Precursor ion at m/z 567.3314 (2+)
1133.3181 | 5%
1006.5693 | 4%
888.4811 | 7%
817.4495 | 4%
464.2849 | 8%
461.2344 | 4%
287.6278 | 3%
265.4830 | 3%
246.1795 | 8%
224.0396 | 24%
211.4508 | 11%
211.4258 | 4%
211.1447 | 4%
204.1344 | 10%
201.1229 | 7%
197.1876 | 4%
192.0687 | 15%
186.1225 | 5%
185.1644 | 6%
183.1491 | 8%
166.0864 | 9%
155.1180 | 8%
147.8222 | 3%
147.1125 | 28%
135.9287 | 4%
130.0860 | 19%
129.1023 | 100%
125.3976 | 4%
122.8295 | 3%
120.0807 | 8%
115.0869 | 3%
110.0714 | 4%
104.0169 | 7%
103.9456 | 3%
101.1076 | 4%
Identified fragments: y1 at 147.1125, y2 at 246.1795, y4 at 464.2849, b7 at 817.4495, b8 at 888.4811, y1-H2O at 129.1023, y1-NH3 at 130.0860, b2-NH3 at 211.1447, a1 at 101.1076, immonium F at 120.0807
Rank 1: KVEAIEFAVK, 90%
Modifications: none
Calculated monoisotopic mass: 1132.6492 Da
Matched intensity: 54%
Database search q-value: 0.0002
Protein match: Putative pyruvate, phosphate dikinase regulatory protein (yqfL, P54470)
Position in protein: 123-132
Protein's organism: Bacillus subtilis
Precursor neutral mass: 1132.648 Da

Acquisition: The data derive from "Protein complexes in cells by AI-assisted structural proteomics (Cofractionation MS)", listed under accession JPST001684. Sample species: Bacillus subtilis subsp. subtilis str. 168. The enzyme used for digestion was trypsin. Source instrument: Q Exactive.